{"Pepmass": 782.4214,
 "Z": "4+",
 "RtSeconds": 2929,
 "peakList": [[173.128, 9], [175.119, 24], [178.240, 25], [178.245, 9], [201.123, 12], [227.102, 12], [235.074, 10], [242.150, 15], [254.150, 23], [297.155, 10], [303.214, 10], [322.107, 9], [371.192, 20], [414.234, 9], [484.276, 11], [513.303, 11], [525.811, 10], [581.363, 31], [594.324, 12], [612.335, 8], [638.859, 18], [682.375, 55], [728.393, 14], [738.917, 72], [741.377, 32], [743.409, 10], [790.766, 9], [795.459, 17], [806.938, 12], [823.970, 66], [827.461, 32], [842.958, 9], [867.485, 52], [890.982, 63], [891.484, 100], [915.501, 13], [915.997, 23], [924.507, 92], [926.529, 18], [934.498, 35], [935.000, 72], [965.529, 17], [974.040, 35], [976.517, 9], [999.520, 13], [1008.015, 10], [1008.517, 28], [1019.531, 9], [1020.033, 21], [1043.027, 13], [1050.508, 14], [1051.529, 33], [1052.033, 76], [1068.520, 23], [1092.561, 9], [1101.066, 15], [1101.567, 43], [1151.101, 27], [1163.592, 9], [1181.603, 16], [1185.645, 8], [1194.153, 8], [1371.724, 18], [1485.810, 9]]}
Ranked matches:
* ISALQSAGVVVSM(+15.99)SPAQLGTTIYKEFEKR, confident
Chemical formula: C138H228N36O44S; Calculated mass: 3125.6431 Da; Precursor mass error: +4.3 ppm; Matched intensity: 44%; Protein match: Succinate--CoA ligase [ADP/GDP-forming] subunit alpha, mitochondrial (SUCLG1, P53597); Protein's organism: Homo sapiens; Measured neutral mass: 3125.656 Da
Ions assigned: {"y1": 175.119, "y2": 303.214, "y7": 999.520, "y11": 1371.724, "y13^2": 806.938, "y15^2": 890.982, "y15^3": 594.324, "y16^2": 934.498, "y17^2": 1008.015, "y18^2": 1051.529, "y19^2": 1101.066, "b2": 201.123, "b5": 513.303, "b8": 728.393, "b9": 827.461, "b10": 926.529, "y18-CH4SO^2": 1019.531, "y18-NH3^2": 1043.027, "y19-NH3^2": 1092.561, "b3-H2O": 254.150, "a2": 173.128, "int. PAQ": 297.155, "int. SM(+15.99)S": 322.107, "y15^2+i": 891.484, "y16^2+i": 935.000, "y18-CH4SO^2+i": 1020.033, "y18^2+i": 1052.033}
Looks chimeric with: AGLELGAEPETIVNSGLISPEGLAIDHIRR [z=4] - b3 242.150, b4 371.192, b5 484.276, y4 581.363, b7 612.335, b8 741.377, b11 1068.520, b12 1181.603

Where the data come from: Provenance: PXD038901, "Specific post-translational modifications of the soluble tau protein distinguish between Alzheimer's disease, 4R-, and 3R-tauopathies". Taxonomy: Homo sapiens. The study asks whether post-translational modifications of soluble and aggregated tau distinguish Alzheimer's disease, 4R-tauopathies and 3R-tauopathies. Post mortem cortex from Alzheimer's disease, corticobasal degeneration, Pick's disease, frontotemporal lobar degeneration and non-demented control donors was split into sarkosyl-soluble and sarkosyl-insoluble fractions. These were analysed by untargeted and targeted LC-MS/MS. Sample conditions: material: post mortem brain cortex. Protein digestion was performed with trypsin. Precursors were fragmented using HCD; instrument: Orbitrap Fusion Lumos.